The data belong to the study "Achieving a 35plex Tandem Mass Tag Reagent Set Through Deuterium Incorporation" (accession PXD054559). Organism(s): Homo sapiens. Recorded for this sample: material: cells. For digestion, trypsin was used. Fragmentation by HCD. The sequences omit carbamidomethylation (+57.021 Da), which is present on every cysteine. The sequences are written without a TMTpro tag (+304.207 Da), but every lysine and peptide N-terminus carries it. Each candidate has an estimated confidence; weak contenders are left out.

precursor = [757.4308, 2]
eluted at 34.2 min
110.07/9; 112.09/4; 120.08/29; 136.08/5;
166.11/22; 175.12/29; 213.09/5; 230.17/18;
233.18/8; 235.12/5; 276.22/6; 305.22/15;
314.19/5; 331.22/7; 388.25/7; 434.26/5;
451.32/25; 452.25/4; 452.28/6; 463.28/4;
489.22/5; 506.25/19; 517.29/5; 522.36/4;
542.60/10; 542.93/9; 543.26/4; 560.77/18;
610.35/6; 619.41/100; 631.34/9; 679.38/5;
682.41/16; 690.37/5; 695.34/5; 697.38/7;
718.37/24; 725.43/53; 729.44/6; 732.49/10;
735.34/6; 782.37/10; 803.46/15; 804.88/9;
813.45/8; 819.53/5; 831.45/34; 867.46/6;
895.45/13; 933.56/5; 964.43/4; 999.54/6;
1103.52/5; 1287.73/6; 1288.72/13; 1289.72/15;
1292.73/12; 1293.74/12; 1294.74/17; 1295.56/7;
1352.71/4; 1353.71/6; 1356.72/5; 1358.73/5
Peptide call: M(+15.99)ENSLPAK [99%]
Monoisotopic mass: 1512.8467 Da | Precursor mass error: +0.2 ppm | Explained intensity: 41% | Bonds covered: 7 of 7 | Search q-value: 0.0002 | Protein: GRB10-interacting GYF protein 2 (GIGYF2, Q6Y7W6) | Protein positions: 414-421 | Taxon: Homo sapiens
Matched peaks:
110.07/9 "n/a"; 112.09/4 "n/a"; 120.08/29 "n/a"; 136.08/5 "n/a";
166.11/22 "n/a"; 175.12/29 "n/a"; 213.09/5 "n/a"; 230.17/18 "n/a";
233.18/8 "n/a"; 235.12/5 "n/a"; 276.22/6 "n/a"; 305.22/15 "whole tag";
314.19/5 "n/a"; 331.22/7 "n/a"; 388.25/7 "n/a"; 434.26/5 "n/a";
451.32/25 "y(1)"; 452.25/4 "b(1)"; 452.28/6 "n/a"; 463.28/4 "n/a";
489.22/5 "n/a"; 506.25/19 "n/a"; 517.29/5 "b(2)-CH4SO"; 522.36/4 "y(2)";
542.60/10 "n/a"; 542.93/9 "n/a"; 543.26/4 "n/a"; 560.77/18 "n/a";
610.35/6 "n/a"; 619.41/100 "y(3)"; 631.34/9 "b(3)-CH4SO"; 679.38/5 "n/a";
682.41/16 "n/a"; 690.37/5 "n/a"; 695.34/5 "b(3)"; 697.38/7 "n/a";
718.37/24 "n/a"; 725.43/53 "parent-CH4SO²⁺"; 729.44/6 "n/a"; 732.49/10 "y(4)";
735.34/6 "n/a"; 782.37/10 "b(4)"; 803.46/15 "n/a"; 804.88/9 "n/a";
813.45/8 "n/a"; 819.53/5 "y(5)"; 831.45/34 "b(5)-CH4SO"; 867.46/6 "a(5)";
895.45/13 "b(5)"; 933.56/5 "y(6)"; 964.43/4 "n/a"; 999.54/6 "b(7)-CH4SO";
1103.52/5 "n/a"; 1287.73/6 "n/a"; 1288.72/13 "n/a"; 1289.72/15 "n/a";
1292.73/12 "n/a"; 1293.74/12 "n/a"; 1294.74/17 "n/a"; 1295.56/7 "n/a";
1352.71/4 "n/a"; 1353.71/6 "n/a"; 1356.72/5 "n/a"; 1358.73/5 "n/a"